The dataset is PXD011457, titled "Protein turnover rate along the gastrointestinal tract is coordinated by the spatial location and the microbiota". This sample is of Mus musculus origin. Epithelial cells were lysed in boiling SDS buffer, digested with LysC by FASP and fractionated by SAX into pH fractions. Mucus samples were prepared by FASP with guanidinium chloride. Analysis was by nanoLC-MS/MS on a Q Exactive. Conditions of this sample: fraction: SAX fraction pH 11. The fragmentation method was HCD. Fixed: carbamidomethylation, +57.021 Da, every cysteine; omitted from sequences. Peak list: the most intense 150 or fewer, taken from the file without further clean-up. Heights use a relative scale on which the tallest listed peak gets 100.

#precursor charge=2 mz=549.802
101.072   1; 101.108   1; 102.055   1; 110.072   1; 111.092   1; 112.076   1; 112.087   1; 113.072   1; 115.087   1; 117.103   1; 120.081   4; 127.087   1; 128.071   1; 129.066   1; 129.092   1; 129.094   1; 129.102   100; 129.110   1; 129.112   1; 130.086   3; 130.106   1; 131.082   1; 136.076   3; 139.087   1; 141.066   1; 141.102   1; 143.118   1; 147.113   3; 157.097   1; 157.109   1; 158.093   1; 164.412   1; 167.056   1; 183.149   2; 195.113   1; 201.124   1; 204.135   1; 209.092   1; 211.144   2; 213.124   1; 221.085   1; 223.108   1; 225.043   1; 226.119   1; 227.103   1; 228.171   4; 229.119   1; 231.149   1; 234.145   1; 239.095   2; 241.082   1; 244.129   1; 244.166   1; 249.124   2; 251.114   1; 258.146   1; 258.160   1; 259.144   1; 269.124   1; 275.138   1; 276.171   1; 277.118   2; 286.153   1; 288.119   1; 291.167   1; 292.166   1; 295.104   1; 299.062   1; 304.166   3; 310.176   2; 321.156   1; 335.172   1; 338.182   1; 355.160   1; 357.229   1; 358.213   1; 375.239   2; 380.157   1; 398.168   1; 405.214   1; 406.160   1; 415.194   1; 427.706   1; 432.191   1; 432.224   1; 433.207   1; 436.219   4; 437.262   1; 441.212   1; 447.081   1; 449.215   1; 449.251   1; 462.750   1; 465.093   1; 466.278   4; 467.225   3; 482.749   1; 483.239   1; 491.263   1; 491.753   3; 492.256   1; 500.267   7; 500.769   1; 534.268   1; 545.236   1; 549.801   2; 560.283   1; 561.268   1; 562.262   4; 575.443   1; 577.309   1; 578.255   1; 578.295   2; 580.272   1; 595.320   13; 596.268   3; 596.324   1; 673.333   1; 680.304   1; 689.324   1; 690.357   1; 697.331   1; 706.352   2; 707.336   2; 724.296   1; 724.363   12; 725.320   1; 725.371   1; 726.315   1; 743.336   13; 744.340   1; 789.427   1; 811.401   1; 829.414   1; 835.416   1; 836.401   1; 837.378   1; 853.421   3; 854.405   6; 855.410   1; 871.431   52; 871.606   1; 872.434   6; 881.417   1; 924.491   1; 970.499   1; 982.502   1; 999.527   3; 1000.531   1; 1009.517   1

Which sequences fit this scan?
#1 VKFEERYK	99%

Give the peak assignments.
101.108 immonium K, 102.055 immonium E, 112.087 immonium R-NH3, 120.081 immonium F, 129.102 y1-H2O, 129.112 immonium R, 130.086 y1-NH3, 136.076 immonium Y, 147.113 y1, 211.144 b2-NH3, 228.171 b2, 244.129 b4-NH3^2, 249.124 internal FE-CO, 276.171 internal KF, 277.118 internal FE, 286.153 internal ER, 292.166 y2-H2O, 310.176 y2, 357.229 b3-H2O, 358.213 b3-NH3, 375.239 b3, 405.214 internal KFE, 406.160 internal FEE, 415.194 internal EER, 427.706 y6-NH3^2, 436.219 y6^2, 449.215 internal ERY, 449.251 y3-NH3, 466.278 y3, 491.263 y7-H2O^2, 491.753 y7-NH3^2, 492.256 y7-NH3^2 M+1, 500.267 y7^2, 500.769 y7^2 M+1, 549.801 p^2, 562.262 internal FEER, 577.309 y4-H2O, 578.255 internal EERY, 578.295 y4-NH3, 595.320 y4, 596.324 y4 M+1, 706.352 y5-H2O, 707.336 y5-NH3, 724.363 y5, 725.371 y5 M+1, 789.427 b6, 853.421 y6-H2O, 854.405 y6-NH3, 855.410 y6-NH3 M+1, 871.431 y6, 872.434 y6 M+1, 982.502 y7-NH3, 999.527 y7, 1000.531 y7 M+1

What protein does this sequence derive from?
Large ribosomal subunit protein eL27 (Rpl27, P61358), residues 116 to 123.

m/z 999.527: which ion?
Peak at m/z 999.527, assigned y7: the last 7 residues (KFEERYK), charge 1+.